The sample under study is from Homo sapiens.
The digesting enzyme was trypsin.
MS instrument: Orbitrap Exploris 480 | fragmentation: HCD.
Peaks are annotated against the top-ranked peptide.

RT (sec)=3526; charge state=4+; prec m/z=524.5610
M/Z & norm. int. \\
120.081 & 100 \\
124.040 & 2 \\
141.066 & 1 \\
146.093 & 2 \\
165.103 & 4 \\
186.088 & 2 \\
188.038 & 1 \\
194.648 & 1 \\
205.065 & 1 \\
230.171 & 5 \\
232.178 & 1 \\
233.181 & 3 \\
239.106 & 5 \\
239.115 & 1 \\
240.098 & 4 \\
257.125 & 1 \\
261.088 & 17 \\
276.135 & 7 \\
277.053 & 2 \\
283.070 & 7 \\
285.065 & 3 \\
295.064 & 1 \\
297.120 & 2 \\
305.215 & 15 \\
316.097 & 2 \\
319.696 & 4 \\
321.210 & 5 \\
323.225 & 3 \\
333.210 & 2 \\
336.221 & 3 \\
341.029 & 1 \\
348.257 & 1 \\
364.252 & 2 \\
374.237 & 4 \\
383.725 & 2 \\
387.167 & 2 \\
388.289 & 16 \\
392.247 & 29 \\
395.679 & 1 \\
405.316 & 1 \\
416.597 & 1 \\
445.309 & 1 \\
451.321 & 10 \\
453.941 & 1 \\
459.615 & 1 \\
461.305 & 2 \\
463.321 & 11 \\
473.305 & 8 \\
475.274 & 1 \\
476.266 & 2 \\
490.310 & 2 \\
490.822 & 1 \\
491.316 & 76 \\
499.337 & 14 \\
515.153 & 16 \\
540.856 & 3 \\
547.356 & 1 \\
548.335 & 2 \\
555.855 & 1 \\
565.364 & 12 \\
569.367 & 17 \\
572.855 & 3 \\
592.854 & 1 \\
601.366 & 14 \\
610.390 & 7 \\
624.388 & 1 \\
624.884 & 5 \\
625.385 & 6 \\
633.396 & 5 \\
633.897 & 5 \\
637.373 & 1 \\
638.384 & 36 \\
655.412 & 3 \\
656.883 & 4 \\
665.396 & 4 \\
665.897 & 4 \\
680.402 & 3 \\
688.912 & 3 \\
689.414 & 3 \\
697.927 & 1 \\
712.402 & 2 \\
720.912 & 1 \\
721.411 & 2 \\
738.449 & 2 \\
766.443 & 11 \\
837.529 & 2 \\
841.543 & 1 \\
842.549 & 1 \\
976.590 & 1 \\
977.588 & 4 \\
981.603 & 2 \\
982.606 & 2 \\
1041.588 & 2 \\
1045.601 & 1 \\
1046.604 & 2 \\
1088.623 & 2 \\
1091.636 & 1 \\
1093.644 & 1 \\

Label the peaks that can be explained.
m/z 451.321: y1 +K[TMTpro]
m/z 565.364: y2 +N
m/z 499.337: y3^2 +K[TMTpro]
m/z 572.855: y4^2 +M[Oxidation]
m/z 601.366: y5^2 +G
m/z 665.396: y6^2 +Q
m/z 392.247: b1 +[TMTpro]-S
m/z 491.316: b2 +V
m/z 638.384: b3 +F
m/z 766.443: b4 +Q
m/z 547.356: y2-H2O
m/z 548.335: y2-NH3
m/z 490.822: y3-NH3^2
m/z 540.856: y4-CH4SO^2
m/z 569.367: y5-CH4SO^2
m/z 592.854: y5-NH3^2
m/z 633.396: y6-CH4SO^2
m/z 656.883: y6-NH3^2
m/z 720.912: y7-NH3^2
m/z 473.305: b2-H2O
m/z 364.252: a1
m/z 463.321: a2
m/z 610.390: a3
m/z 738.449: a4
m/z 186.088: QG internal
m/z 205.065: GM[Oxidation] internal
m/z 257.125: QQ internal
m/z 276.135: FQ internal
m/z 120.081: imm(F)
m/z 305.215: tag ion
m/z 633.897: y6-CH4SO^2 M+1
m/z 665.897: y6^2 M+1
m/z 721.411: y7-NH3^2 M+1

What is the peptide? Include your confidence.
#1 [TMTpro]-SVFQQGM[Oxidation]K[TMTpro]NK[TMTpro] | 99%

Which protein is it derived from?
Sodium/potassium-transporting ATPase subunit alpha-1 (ATP1A1, P05023), residues 943 to 952 (shared; other genes: 2).

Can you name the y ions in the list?
y1, y2, y3, y4, y5 and y6.

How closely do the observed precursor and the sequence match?
+3.4 ppm, based on a calculated m/z of 524.5592.